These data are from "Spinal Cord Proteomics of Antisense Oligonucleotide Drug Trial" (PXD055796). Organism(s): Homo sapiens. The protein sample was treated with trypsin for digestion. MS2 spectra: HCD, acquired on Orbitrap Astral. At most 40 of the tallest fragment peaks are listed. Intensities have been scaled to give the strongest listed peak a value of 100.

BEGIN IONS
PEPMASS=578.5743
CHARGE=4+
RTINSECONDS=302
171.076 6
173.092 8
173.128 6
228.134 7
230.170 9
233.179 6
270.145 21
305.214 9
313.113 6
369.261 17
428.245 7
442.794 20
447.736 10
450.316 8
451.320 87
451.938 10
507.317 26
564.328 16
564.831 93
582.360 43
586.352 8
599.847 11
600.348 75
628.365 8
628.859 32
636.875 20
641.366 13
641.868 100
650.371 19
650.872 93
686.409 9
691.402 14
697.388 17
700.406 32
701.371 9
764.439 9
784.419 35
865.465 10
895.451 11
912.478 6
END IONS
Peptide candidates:
1. [TMTpro]-K[TMTpro]FEDATVQSDMK[TMTpro] - confident, 99%
Calculated mass: 2310.2711 Da
Backbone bonds with an ion: 11 of 11
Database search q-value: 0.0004
Protein: Heat shock-related 70 kDa protein 2 (HSPA2, P54652)
Protein positions: 78-89
Order taken from the database: none
Assignments:
173.092  internal AT
228.134  internal VQ
305.214  tag ion
369.261  b(1)^2+
442.794  b(2)^2+
447.736  y(5)-18^2+
451.320  y(1)
507.317  b(3)^2+
564.831  b(4)^2+
582.360  y(2)
600.348  b(5)^2+
641.868  b(6)-18^2+
650.872  b(6)^2+
691.402  b(7)-18^2+
697.388  y(3)
700.406  b(7)^2+
764.439  b(8)^2+
784.419  y(4)
865.465  b(10)^2+
895.451  y(5)-17
912.478  y(5)